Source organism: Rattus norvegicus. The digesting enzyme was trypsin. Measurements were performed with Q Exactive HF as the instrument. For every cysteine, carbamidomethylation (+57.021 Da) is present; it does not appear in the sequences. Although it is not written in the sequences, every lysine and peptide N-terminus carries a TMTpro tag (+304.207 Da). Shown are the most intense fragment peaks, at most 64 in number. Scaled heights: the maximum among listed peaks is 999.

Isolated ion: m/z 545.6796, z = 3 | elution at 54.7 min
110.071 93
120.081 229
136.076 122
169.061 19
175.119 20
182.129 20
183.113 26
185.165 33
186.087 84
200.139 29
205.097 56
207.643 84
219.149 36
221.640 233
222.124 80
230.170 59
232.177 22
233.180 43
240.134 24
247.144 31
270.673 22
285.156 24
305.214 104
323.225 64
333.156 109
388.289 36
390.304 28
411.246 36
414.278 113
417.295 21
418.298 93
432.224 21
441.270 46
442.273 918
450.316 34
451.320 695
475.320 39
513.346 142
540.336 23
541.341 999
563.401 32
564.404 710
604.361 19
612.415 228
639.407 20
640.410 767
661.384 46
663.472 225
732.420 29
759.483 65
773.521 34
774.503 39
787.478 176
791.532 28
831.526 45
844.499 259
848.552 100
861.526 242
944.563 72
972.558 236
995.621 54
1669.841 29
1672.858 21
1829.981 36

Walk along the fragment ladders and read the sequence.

Precursor m/z = 545.6796, charge = 3+, neutral mass = 1634.017 Da.

y ions: C-terminus first, starting mass water plus a proton (19.018):
y1 451.320: +432.302 = K(+304.21)
y2 564.404: +113.084 = L/I
y3 663.472: +99.068 = V
y4 791.532: +128.060 = Q
y5 848.552: +57.020 = G
y6 995.621: +147.069 = F
From the last y ion up to MH+: 639.40 = a gap, not read here

b series read N-terminus first; origin at a proton (1.007):
b1 442.273: +441.266 = H with the terminal +304.21
b2 541.341: +99.068 = V
b3 640.410: +99.069 = V
b4 787.478: +147.068 = F
b5 844.499: +57.021 = G
b6 972.558: +128.059 = Q
Beyond the last b ion, up to the whole peptide (MH+, less water): 644.46 = a gap, not read here

The matching peptide is HVVFGQVIK; 1634.016 Da is its calculated mass. The masses do not tell L from I, so that choice is not read from the ladders.

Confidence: 0.99
Peak labels:
- 110.071: imm H
- 120.081: imm F
- 186.087: int(GQ)
- 205.097: int(FG)
- 219.149: int(VF-CO)
- 221.640: b1²⁺
- 247.144: int(VF)
- 285.156: int(GQV)
- 305.214: intact tag
- 333.156: int(FGQ)
- 414.278: a1
- 432.224: int(VFGQ)
- 442.273: b1
- 451.320: y1
- 513.346: a2
- 541.341: b2
- 564.404: y2
- 612.415: a3
- 640.410: b3
- 663.472: y3
- 759.483: a4
- 773.521: y4-H2O
- 774.503: y4-NH3
- 787.478: b4
- 791.532: y4
- 831.526: y5-NH3
- 844.499: b5
- 848.552: y5
- 944.563: a6
- 972.558: b6
- 995.621: y6